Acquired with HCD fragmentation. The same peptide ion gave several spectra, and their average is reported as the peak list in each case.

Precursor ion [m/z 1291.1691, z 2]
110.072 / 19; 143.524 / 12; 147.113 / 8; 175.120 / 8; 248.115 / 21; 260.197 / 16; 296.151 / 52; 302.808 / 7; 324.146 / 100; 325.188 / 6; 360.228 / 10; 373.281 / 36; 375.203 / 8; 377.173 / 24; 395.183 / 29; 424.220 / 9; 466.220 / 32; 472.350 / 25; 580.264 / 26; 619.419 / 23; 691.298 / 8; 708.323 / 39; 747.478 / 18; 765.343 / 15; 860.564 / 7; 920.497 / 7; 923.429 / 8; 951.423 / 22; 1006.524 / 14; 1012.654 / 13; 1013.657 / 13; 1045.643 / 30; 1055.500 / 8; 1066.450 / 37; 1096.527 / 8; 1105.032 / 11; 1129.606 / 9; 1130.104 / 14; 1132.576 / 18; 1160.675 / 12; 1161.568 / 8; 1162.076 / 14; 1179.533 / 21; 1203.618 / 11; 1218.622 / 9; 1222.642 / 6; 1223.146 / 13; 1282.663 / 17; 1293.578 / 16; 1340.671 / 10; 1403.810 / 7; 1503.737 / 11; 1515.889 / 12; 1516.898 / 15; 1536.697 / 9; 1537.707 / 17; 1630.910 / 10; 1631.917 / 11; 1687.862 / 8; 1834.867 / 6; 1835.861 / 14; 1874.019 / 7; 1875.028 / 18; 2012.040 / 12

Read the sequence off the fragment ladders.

The precursor ion at m/z 1291.1691 carries charge 2+, so its neutral mass is 2580.324 Da.

With water plus a proton (19.018) as the starting point, the y ladder from the C-terminus reads:
y1 147.113: +128.095 = K
y2 260.197: +113.084 = L/I
y3 373.281: +113.084 = L/I
y4 472.350: +99.069 = V
y5 619.419: +147.069 = F
y6 747.478: +128.059 = Q
y7 860.564: +113.086 = L/I
y9 1045.643: +185.079 = perhaps A + N, or G + Q (order unknown)
y10 1160.675: +115.032 = D
y ion 1515.889: +355.214 = a gap of unknown composition
y ion 1630.910: +115.021 = D
y ion 1874.019: +243.109 = perhaps D + K, or G + W (order unknown)
Remaining mass between the last y ion and MH+: 707.31 = a gap of unknown composition

b series (read from the N-terminus; start 1.007, a proton):
b2 324.146: +323.139 = perhaps H + W (order unknown)
b3 395.183: +71.037 = A
b4 466.220: +71.037 = A
b5 580.264: +114.044 = N
b6 708.323: +128.059 = Q
b7 765.343: +57.020 = G
b8 951.423: +186.080 = W
b9 1066.450: +115.027 = D
b10 1179.533: +113.083 = L/I
b11 1293.578: +114.045 = N
b13 1536.697: +243.119 = perhaps D + K, or G + W, or R + S (order unknown)
b ion 1834.867: +298.170 = a gap of unknown composition

Given the precursor mass, the b ion at 1293.578 and the y ion at 1160.675 break bonds that are 128.09 apart: K

That gives (323.139 Da)AANQGWDLNKD(185.079 Da)LQFVLLK; these steps do not settle the rest. Each L may be isoleucine.

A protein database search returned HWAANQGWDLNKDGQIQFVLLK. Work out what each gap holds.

- HW: calculated 323.138, observed 323.139
- GQ: calculated 185.080, observed 185.079
Calculated mass 2580.324 Da; observed 2580.324 Da.

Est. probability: 99%
Peak labels: 110.072 (Imm-H), 147.113 (y(1)), 260.197 (y(2)), 296.151 (a(2)), 324.146 (b(2)), 360.228 (int(FVL)), 373.281 (y(3)), 375.203 (int(QFV)), 377.173 (b(3)-H2O), 395.183 (b(3)), 466.220 (b(4)), 472.350 (y(4)), 580.264 (b(5)), 619.419 (y(5)), 691.298 (b(6)-NH3), 708.323 (b(6)), 747.478 (y(6)), 765.343 (b(7)), 860.564 (y(7)), 923.429 (a(8)), 951.423 (b(8)), 1045.643 (y(9)), 1055.500 (b(18) 2+), 1066.450 (b(9)), 1096.527 (b(19)-NH3 2+), 1105.032 (b(19) 2+), 1129.606 (y(20) 2+), 1130.104 (y(20) 2+ iso1), 1160.675 (y(10)), 1161.568 (b(20) 2+), 1162.076 (b(20) 2+ iso1), 1179.533 (b(10)), 1222.642 (y(21) 2+), 1223.146 (y(21) 2+ iso1), 1282.663 (prec-NH3 2+), 1293.578 (b(11)), 1515.889 (y(13)), 1516.898 (y(13) iso1), 1536.697 (b(13)), 1537.707 (b(13) iso1), 1630.910 (y(14)), 1631.917 (y(14) iso1), 1834.867 (b(16)), 1874.019 (y(16))